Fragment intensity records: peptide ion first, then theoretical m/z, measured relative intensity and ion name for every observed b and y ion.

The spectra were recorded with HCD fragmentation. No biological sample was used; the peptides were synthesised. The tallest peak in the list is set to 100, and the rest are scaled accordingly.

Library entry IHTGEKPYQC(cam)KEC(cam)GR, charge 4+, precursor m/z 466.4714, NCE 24
251.150 27 b2
325.158 1 y5²⁺
352.198 3 b3
392.171 5 y3
399.843 23 y9³⁺
405.173 2 y6²⁺
442.541 1 y10³⁺
469.203 4 y7²⁺
485.555 2 y11³⁺
504.562 12 y12³⁺
521.214 6 y4
538.245 100 y13³⁺
550.734 7 y8²⁺
583.931 20 y14³⁺
599.261 27 y9²⁺
607.785 1 b10²⁺
649.309 1 y5
663.308 2 y10²⁺
666.357 2 b6
727.829 2 y11²⁺
756.340 3 y12²⁺
809.339 1 y6

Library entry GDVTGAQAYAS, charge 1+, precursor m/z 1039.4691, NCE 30
272.124 24 b3
340.150 19 y3
373.172 21 b4
430.193 17 b5
501.230 55 b6
539.246 16 y5
629.289 69 b7
700.326 100 b8
863.389 36 b9
934.427 17 b10

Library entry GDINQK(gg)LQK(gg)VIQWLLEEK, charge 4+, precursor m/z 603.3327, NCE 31
147.113 11 y1
173.056 6 b2
276.155 24 y2
286.140 8 b3
316.187 4 y5²⁺
385.693 5 b6²⁺
400.183 6 b4
405.198 23 y3
506.265 3 b8²⁺
518.282 100 y4
528.241 14 b5
529.798 3 y8²⁺
627.333 8 b9²⁺
631.366 58 y5
669.378 19 b15³⁺
676.868 27 b10²⁺
700.401 10 y10²⁺
733.410 12 b11²⁺
764.430 9 y11²⁺
770.379 17 b6
797.439 25 b12²⁺
817.445 74 y6
820.972 6 y12²⁺
883.463 10 b7
890.479 14 b13²⁺
945.504 19 y7
1011.522 9 b8
1058.588 12 y8